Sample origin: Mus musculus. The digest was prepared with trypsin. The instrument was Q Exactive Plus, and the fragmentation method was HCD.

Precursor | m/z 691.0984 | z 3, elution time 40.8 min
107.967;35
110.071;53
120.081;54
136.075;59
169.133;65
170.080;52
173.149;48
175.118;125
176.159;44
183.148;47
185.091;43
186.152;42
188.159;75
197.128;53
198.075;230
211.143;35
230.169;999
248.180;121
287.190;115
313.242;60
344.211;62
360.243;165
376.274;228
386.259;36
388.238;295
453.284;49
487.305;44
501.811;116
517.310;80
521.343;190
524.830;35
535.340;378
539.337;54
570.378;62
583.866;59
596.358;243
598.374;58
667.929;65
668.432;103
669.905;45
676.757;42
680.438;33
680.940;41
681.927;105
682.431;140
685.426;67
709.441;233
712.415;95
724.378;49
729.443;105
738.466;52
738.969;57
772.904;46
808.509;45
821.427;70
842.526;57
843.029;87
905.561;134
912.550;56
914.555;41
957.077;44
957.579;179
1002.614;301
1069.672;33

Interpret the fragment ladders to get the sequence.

The precursor's neutral mass is 2070.273 Da, given m/z 691.0984 and charge 3+.

y series | from C-terminus | start H2O + H+ (19.018):
y1 376.274: +357.256 = K(+229.16)
y2 539.337: +163.063 = Y
y3 596.358: +57.021 = G
y4 709.441: +113.083 = L/I
y5 808.509: +99.068 = V
y6 905.561: +97.052 = P
y7 1002.614: +97.053 = P
Step from the last y ion to MH+: 1068.67 = an open gap

The b-ion series, read from the N-terminus, with a start of 1.007 (one proton):
b1 287.190: +286.183 = G with the terminal +229.16
b2 388.238: +101.048 = T
b4 598.374: +210.136 = a gap (could be L/I + P, in either order)
b5 712.415: +114.041 = N
b6 1069.672: +357.257 = K(+229.16)

What the steps support is [TMT6plex]-GT[210.136 Da]NK[TMT6plex]PPVLGYK[TMT6plex]; they leave the rest open. Any L could be I.

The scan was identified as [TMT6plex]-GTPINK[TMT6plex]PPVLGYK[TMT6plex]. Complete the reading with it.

- PI: calculated 210.137, observed 210.136
Peptide mass: 2070.281 Da (calculated).

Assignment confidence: 99%
Interpreted peaks:
  230.169 whole tag
  535.340 b6 2+
  1002.614 y7
  388.238 b2
  596.358 y3
  709.441 y4
  376.274 y1
  360.243 a2
  682.431 b9 2+ M+1
  905.561 y6
  501.811 y7 2+
  287.190 b1
  681.927 b9 2+
  712.415 b5
  843.029 y11 2+ M+1
  685.426 precursor-NH3 3+
  169.133 int. PV-CO
  570.378 a4
  583.866 b7 2+
  136.075 Imm-Y
  598.374 b4
  738.969 b10 2+ M+1
  842.526 y11 2+
  539.337 y2
  197.128 int. PV
  738.466 b10 2+
  453.284 y6 2+
  183.148 int. PI-CO
  808.509 y5
  680.940 y8 2+ M+1
  211.143 int. PI
  680.438 y8 2+
  1069.672 b6